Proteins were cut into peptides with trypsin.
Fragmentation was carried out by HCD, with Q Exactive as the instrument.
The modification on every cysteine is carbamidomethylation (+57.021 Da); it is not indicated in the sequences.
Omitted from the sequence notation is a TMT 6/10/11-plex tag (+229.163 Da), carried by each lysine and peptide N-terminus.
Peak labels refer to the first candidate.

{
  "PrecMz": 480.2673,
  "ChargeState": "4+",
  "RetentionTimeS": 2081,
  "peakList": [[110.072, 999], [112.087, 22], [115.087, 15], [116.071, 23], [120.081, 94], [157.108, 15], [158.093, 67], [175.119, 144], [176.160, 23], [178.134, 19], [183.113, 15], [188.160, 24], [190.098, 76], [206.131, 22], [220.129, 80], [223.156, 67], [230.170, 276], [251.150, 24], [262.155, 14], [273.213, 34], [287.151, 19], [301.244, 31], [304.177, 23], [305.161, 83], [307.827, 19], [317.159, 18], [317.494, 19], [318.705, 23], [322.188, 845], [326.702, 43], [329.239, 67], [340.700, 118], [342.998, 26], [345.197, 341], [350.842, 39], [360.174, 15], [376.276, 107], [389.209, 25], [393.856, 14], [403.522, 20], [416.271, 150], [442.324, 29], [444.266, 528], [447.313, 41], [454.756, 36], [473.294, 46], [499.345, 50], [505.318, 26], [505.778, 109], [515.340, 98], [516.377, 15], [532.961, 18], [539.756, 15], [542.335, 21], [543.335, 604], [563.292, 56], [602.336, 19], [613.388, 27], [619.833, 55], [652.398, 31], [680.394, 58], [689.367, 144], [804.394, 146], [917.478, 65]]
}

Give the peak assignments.
175.119: y1 +R, 322.188: y2 +F, 505.778: y6 2+, 563.292: y7 2+ +D, 619.833: y8 2+ +I, 345.197: b1 +D, 444.266: b2 +V, 543.335: b3 +V, 680.394: b4 +H, 340.700: b4 2+, 454.756: b6 2+ +ID, 532.961: b10 3+, 157.108: y1-H2O, 158.093: y1-NH3, 304.177: y2-H2O, 305.161: y2-NH3, 416.271: a2, 515.340: a3, 652.398: a4, 223.156: int HI-CO, 251.150: int HI, 473.294: int KD, 602.336: int EKD, 689.367: int DSEK, 110.072: imm. H, 112.087: imm. R-NH3, 120.081: imm. F, 230.170: cleaved tag

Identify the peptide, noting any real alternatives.
1) DVVHIDSEKDFR	0.99

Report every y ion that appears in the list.
y1, y2, y6, y7 and y8.

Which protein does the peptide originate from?
Protein disulfide-isomerase A5 (Pdia5, Q921X9), residues 150 to 161.

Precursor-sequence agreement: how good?
m/z (calc) = 480.2663; error = +2.0 ppm.